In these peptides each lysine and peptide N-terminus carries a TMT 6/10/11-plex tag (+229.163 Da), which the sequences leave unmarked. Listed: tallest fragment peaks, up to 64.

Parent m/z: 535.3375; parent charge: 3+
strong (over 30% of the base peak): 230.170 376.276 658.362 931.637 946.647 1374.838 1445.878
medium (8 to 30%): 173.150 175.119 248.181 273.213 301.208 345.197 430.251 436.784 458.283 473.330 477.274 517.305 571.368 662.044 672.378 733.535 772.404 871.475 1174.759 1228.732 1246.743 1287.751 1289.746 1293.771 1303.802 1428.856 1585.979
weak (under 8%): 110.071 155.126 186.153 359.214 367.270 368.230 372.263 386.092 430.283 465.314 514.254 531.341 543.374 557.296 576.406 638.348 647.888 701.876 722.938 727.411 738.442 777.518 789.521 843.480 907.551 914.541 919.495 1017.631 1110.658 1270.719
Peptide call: AEIDNVKK
Assignment confidence: confident, 99%
Modifications: only the fixed ones; Formula: C63[13C]12H129N14[15N]3O20; Theoretical neutral mass: 1602.9913 Da; Precursor error: -0.4 ppm; Matched intensity: 43%; Cleavages seen: 7 of 7; Observed mass: 1602.991 Da; Order not fixed by the main ion series: none
Interpreted peaks:
230.17 whole tag
273.21 a1
301.21 b1
367.27 y2^2
376.28 y1
430.25 b2
465.31 y4-17^2
531.34 y5^2
658.36 b4
733.54 y2
772.40 b5
843.48 a6
871.48 b6
946.65 y4
1174.76 y6
1228.73 b7
1303.80 y7

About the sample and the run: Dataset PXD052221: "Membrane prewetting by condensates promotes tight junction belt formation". Sample organism: Canis lupus familiaris. For digestion, trypsin was used. Spectrometer: Orbitrap Fusion Lumos.